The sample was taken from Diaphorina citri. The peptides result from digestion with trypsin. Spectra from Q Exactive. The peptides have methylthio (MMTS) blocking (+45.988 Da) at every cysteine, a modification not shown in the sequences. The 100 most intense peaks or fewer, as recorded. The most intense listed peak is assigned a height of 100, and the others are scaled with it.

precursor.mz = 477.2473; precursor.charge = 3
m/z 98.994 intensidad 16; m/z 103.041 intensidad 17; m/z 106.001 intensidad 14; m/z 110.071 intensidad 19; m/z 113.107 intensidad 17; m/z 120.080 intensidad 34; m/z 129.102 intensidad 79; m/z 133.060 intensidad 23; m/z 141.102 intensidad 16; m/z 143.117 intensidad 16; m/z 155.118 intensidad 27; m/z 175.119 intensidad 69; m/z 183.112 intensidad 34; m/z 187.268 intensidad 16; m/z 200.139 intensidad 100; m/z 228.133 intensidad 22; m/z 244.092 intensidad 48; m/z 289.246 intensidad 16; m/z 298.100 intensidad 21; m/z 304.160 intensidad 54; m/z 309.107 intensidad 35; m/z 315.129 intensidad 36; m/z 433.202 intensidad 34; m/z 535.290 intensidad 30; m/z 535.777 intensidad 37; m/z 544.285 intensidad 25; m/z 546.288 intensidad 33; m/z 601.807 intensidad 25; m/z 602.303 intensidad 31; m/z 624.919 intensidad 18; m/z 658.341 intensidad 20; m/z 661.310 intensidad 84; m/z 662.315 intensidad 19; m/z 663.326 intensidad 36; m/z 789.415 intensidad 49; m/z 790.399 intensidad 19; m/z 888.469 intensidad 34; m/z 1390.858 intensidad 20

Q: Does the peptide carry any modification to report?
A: Nope.

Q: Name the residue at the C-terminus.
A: The residue is arginine (R).

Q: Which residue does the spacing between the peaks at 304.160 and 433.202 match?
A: Taking the difference yields 129.042, in agreement with glutamate (E), residue mass 129.043.

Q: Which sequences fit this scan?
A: NLDQAVKDLEER, probability 99%

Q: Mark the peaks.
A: 175.119 -> y1+; 304.160 -> y2+; 433.202 -> y3+; 546.288 -> y4+; 661.310 -> y5+; 789.415 -> y6+; 888.469 -> y7+; 544.285 -> y9++; 601.807 -> y10++; 658.341 -> y11++; 228.133 -> b2+; 535.290 -> y9-H2O++; 535.777 -> y9-NH3++; 200.139 -> a2+; 244.092 -> int DQ; 315.129 -> int DQA; 662.315 -> y5+ iso1

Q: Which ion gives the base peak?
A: The ion a2+ accounts for m/z 200.139: the first 2 residues (NL), charge 1+, minus CO.

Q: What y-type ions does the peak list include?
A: y1, y2, y3, y4, y5, y6, y7, y9, y10 and y11.

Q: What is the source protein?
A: Tropomyosin-1 isoform X1 (LOC103507752, A0A1S4EA30), residues 63 to 74.